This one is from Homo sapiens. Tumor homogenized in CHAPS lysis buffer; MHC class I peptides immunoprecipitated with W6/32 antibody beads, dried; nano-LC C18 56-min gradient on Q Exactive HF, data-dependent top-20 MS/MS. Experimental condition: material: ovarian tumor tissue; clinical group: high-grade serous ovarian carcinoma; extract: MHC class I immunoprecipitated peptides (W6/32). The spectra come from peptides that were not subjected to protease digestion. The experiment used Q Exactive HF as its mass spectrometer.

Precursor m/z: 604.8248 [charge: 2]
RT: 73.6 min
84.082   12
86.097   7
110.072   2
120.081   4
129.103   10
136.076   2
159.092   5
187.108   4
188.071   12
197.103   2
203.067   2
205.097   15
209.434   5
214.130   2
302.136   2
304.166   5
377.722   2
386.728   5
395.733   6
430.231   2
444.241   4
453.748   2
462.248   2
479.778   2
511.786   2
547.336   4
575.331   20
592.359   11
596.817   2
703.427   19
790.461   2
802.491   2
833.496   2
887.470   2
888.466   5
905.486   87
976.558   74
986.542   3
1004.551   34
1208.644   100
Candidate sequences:
1. GRFTIKSDVW: 0.99
Modifications: none
Precursor mass error: +0.1 ppm
Intensity explained: 88%
Bonds covered: 7 of 9
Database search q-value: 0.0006
Residues whose order the peaks leave open: G1-R2, F3-T4
Identified fragments:
84.082 Imm-K-NH3
86.097 Imm-L/I
120.081 Imm-F
159.092 Imm-W
197.103 b2-NH3
203.067 internal SD
205.097 y1
214.130 b2
302.136 internal SDV
304.166 y2
386.728 b7-H2O²⁺
395.733 b7²⁺
430.231 internal KSDV
444.241 b4-H2O
462.248 b4
547.336 a5
575.331 b5
703.427 b6
790.461 b7
887.470 b8-H2O
888.466 b8-NH3
905.486 b8
976.558 a9
986.542 b9-H2O
1004.551 b9
1208.644 p